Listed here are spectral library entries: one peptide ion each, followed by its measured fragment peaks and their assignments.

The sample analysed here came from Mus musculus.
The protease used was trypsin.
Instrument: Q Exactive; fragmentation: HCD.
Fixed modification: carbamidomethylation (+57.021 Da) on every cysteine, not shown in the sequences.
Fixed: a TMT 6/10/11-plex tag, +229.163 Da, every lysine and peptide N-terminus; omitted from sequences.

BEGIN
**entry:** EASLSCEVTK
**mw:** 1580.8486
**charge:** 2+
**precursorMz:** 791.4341
m/z (Th)	Relative	Annotation
110.07	90
136.08	65
158.12	26
173.15	49
175.12	53
175.16	50
176.16	91
186.15	69
188.16	139
230.16	29
230.17	986	tag ion
331.22	256	a_1
359.21	480	b_1
376.28	420	y_1
402.26	103	a_2
430.25	278	b_2
477.32	341	y_2
489.29	104	a_3
499.27	84	b_3-18
517.28	339	b_3
576.39	184	y_3
600.32	999
602.37	99	a_4
612.35	55	b_4-18
630.37	145	b_4
705.43	70	y_4
717.40	101	b_5
782.93	73
849.44	43	a_6
865.47	87	y_5
877.43	48	b_6
952.50	160	y_6
978.48	46	a_7
1006.47	190	b_7
1105.54	28	b_8
1106.54	57
1152.61	58	y_8
1224.65	53
1424.73	159
1425.74	225
END
Probability: 99%

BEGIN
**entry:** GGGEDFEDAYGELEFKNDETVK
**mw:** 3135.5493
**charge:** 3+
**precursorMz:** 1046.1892
m/z (Th)	Relative	Annotation
120.08	101	imm. F
136.08	131	imm. Y
158.14	34
175.12	40
175.16	36
176.16	37
188.16	110
230.17	999	tag ion
248.18	34
287.19	71	b_1
376.28	515	y_1
401.24	37	b_3
475.34	157	y_2
502.28	75	a_4
530.28	156	b_4
576.39	190	y_3
609.31	71
637.37	76
645.30	686	b_5
646.38	38	y_7^2
705.43	321	y_4
719.92	153	y_8^2
722.39	38
792.37	60	b_6
840.98	88	y_10^2
921.41	40	b_7
922.41	40	b_7 isotope
934.51	171	y_6
990.00	101
1036.44	413	b_8
1040.52	69	p-17^3
1041.18	67
1051.06	150	y_14^2
1107.48	133	b_9
1217.06	38
1247.14	67
1270.54	37	b_10
1456.61	74	b_12
1482.71	36
1490.72	75
END
Probability: 99%

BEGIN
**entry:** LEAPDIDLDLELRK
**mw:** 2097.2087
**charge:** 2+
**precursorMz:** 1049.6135
m/z (Th)	Relative	Annotation
120.08	30
173.15	43
175.16	33
176.16	58
186.15	66
188.16	80
213.09	41	int(PD)
229.17	33
230.17	999	tag ion
288.20	50
315.26	277	a_1
343.25	395	b_1
376.28	313	y_1
441.20	36	int(PDID)
444.30	251	a_2
471.29	30
472.30	956	b_2
515.34	128	a_3
530.33	65
532.38	33	y_2
543.33	396	b_3
545.31	33
558.35	34	y_7^2
628.43	67	y_3-17
645.46	279	y_3
672.41	66	y_9^2
728.91	42
755.41	251	b_5
814.47	36
870.56	49	y_5-17
870.98	78
887.59	351	y_5
983.53	148	b_7
1041.10	46	p-17^2
1115.70	182	y_7
1211.64	85	b_9
1343.81	120	y_9
1555.89	107	y_11
1626.93	53	y_12
1943.10	37
END
Probability: 99%

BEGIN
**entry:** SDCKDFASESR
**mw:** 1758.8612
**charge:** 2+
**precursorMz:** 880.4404
m/z (Th)	Relative	Annotation
112.09	75	imm. R-17
116.07	42
156.12	43
158.09	110	y_1-17
158.12	177
158.14	68
175.12	343	y_1
176.16	89
186.08	42
188.13	83
188.16	115
230.17	596	tag ion
245.12	151	y_2-17
262.15	999	y_2
289.21	78	a_1
317.20	94	b_1
432.23	475	b_2
478.23	68	y_4
532.78	331	b_5^2
549.26	42	y_5
633.32	124	b_7-17^2
641.83	41	b_7^2
664.83	301	y_9^2
678.32	44	y_6-18
696.33	914	y_6
749.86	44	b_9^2
801.88	61
802.39	92
841.42	41
850.42	133
871.43	136	p-18^2
871.93	260	p-18^2 isotope
909.43	43
1064.55	432	b_5
1328.64	41	y_9
1329.64	114
1498.72	78	b_9
1585.73	78
1601.74	71
1602.75	209
END
Probability: 99%

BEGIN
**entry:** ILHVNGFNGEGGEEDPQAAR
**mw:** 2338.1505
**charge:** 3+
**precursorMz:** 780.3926
m/z (Th)	Relative	Annotation
110.07	415	imm. H
115.09	34
120.08	152	imm. F
158.09	30	y_1-17
172.07	75	int(NG)
175.12	149	y_1
187.07	34	int(GE)
216.12	33
226.12	86	int(PQ)
230.17	247	tag ion
246.16	42	y_2
271.14	40	int(VNG)
283.21	95
297.16	63	int(PQA)
297.20	388	b_3^2
315.26	114	a_1
317.19	40	y_3
319.14	35	int(NGF)
320.69	33
343.25	337	b_1
346.74	60	b_4^2
403.76	133	b_5^2
428.34	52	a_2
432.27	243	b_6^2
456.34	635	b_2
483.29	129
491.81	54
525.28	48	y_5-17
542.31	999	y_5
554.31	30	b_8-17^2
554.81	35	b_8-17^2 isotope
562.83	33	b_8^2
565.40	138	a_3
582.82	32	b_9-17^2
591.33	33	b_9^2
593.40	465	b_3
664.47	33	a_4
692.47	90	b_4
806.51	31	b_5
1029.46	80	y_10
END
Probability: 99%